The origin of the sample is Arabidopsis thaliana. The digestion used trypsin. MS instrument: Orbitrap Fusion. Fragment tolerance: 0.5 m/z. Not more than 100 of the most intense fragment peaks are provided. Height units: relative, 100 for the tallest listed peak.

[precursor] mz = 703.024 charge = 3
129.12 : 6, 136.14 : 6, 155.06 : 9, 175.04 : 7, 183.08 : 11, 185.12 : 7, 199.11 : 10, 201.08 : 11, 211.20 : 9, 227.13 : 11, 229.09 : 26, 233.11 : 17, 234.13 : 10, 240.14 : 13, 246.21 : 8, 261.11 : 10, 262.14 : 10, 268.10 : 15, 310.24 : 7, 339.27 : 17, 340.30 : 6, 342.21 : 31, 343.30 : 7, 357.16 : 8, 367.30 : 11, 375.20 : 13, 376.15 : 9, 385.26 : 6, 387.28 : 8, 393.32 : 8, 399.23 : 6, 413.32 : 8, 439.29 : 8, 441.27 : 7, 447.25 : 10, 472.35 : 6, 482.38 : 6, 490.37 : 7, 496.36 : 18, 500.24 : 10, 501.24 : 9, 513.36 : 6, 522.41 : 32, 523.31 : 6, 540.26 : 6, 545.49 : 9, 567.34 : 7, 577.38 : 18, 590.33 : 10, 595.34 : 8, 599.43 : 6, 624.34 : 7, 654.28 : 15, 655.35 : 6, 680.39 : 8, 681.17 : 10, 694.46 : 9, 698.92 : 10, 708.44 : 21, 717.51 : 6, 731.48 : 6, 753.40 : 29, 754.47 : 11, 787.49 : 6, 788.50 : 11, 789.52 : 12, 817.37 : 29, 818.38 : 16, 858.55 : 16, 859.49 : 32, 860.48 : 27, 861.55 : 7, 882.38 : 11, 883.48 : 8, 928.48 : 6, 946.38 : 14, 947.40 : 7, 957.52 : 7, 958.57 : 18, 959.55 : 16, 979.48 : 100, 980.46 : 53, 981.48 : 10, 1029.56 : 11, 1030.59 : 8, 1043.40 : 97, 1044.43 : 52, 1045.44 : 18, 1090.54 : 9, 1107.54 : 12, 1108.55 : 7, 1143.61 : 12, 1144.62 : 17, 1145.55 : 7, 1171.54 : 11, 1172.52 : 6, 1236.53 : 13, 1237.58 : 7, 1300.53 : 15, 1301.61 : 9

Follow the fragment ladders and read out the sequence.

The precursor ion (m/z 703.024, charge 3+) has a neutral mass of 2106.050 Da.

Beginning at water plus a proton (19.018), read the y ions from the C-terminus:
y1 175.04: +156.02 = R
y2 246.21: +71.17 = A
y3 393.32: +147.11 = F
y4 540.26: +146.94 = a mass that would fit F, or M(+15.99)
y5 654.28: +114.02 = N
y6 817.37: +163.09 = Y
y7 946.38: +129.01 = E
y8 1043.40: +97.02 = P
y9 1171.54: +128.14 = K/Q
y10 1300.53: +128.99 = E
Subtracting the last y ion from MH+: 806.53 = a gap that this step does not resolve

The b ladder begins at 1.007 (a proton) and is read from the N-terminus:
b2 229.09: +228.08 = maybe D + L/I, or E + V, or M + P, or N + N; order not shown
b3 342.21: +113.12 = L/I
b4 441.27: +99.06 = V
b6 595.34: +154.07 = maybe G + P; order not shown
b7 708.44: +113.10 = L/I

The complement of y 1300.53 lies 99.09 from b 708.44: V

From these steps alone: (228.08 Da)LV(154.07 Da)LVE(K/Q)PEYN(146.94 Da)FAR. L stands for leucine or isoleucine, which have the same mass.

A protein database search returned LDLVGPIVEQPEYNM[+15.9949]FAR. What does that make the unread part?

The gap of 228.08 is LD, calculated 228.111.
The gap of 154.07 is GP, calculated 154.074.
The gap of 146.94 is M[+15.9949], calculated 147.035.
Peptide mass: 2106.046 Da (calculated).

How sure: firm, 99%
Labelled peaks: {"imm(Y)": 136.14, "y1+": 175.04, "a2+": 201.08, "b2+": 229.09, "y2+": 246.21, "b3+": 342.21, "y3-H2O+": 375.20, "y3+": 393.32, "b4+": 441.27, "y8++": 522.41, "y4+": 540.26, "a6+": 567.34, "y9-H2O++ or b6-H2O+": 577.38, "b6+": 595.34, "y5+": 654.28, "y5+ isotope": 655.35, "a7+": 680.39, "b7+": 708.44, "b8-H2O+": 789.52, "y6+": 817.37, "y6+ isotope": 818.38, "y7+": 946.38, "y7+ isotope": 947.40, "y8+": 1043.40, "y8+ isotope": 1044.43, "b11-H2O+": 1143.61, "y9+": 1171.54, "y9+ isotope": 1172.52, "y10+": 1300.53, "y10+ isotope": 1301.61}